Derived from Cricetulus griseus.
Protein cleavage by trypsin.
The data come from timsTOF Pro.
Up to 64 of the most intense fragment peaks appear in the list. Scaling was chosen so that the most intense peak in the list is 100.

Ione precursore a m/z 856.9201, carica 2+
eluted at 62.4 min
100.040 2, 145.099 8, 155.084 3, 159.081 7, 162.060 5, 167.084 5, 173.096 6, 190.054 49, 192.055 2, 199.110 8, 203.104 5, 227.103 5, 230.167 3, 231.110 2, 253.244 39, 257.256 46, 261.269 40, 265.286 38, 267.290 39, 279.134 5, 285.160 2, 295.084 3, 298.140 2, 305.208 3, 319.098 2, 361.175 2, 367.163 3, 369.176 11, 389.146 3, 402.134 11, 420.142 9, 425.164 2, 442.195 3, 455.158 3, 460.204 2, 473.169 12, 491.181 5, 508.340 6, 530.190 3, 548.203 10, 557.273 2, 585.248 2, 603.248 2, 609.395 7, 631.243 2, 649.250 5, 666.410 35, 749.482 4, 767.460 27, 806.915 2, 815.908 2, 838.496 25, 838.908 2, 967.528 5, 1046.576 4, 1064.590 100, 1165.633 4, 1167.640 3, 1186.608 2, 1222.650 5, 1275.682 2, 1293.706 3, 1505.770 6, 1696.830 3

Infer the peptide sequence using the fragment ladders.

Precursor: m/z 856.9201; charge: 2+; neutral mass: 1711.826 Da.

Series: y; read from: C-terminus; start: water plus a proton (19.018):
y2 508.340: +489.322 = perhaps G + K(+304.21) (order unknown)
y3 609.395: +101.055 = T
y4 666.410: +57.015 = G
y5 767.460: +101.050 = T
y6 838.496: +71.036 = A
y7 967.528: +129.032 = E
y8 1064.590: +97.062 = P
y9 1165.633: +101.043 = T
y10 1222.650: +57.017 = G
y11 1293.706: +71.056 = A
From: last y ion; to: whole peptide (MH+); difference: 419.13 = an open gap

b ladder, read from the N-terminal end, beginning with a proton (1.007):
b1 190.054: +189.047 = M(+15.99) with the terminal +42.01
b2 319.098: +129.044 = E
b3 420.142: +101.044 = T
b4 491.181: +71.039 = A
b5 548.203: +57.022 = G
b6 649.250: +101.047 = T

The steps fix (ac)-M(ox)ETAGTPEATGT<gap 489.322>, where a mass stands for residues that they leave open.

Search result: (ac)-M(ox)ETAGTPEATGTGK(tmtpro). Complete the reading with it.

489.322 Da is GK(tmtpro), whose residues add up to 489.324.
Its calculated mass is 1711.826 Da, and the precursor gives 1711.826.

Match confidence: firm, 99%
Peak labels: y8 1064.590, b1 190.054, y4 666.410, y5 767.460, y6 838.496, b4-H2O 473.169, b3-H2O 402.134, b5 548.203, b3 420.142, TP internal 199.110, y3 609.395, y2 508.340, y13-H2O 1505.770, y7 967.528, PE internal 227.103, b4 491.181, y10 1222.650, b6 649.250, a1 162.060, y8-H2O 1046.576, y9 1165.633, y11 1293.706, b5-H2O 530.190, y11-H2O 1275.682, b2 319.098, b6-CH4SO 585.248, b6-H2O 631.243, PEA internal 298.140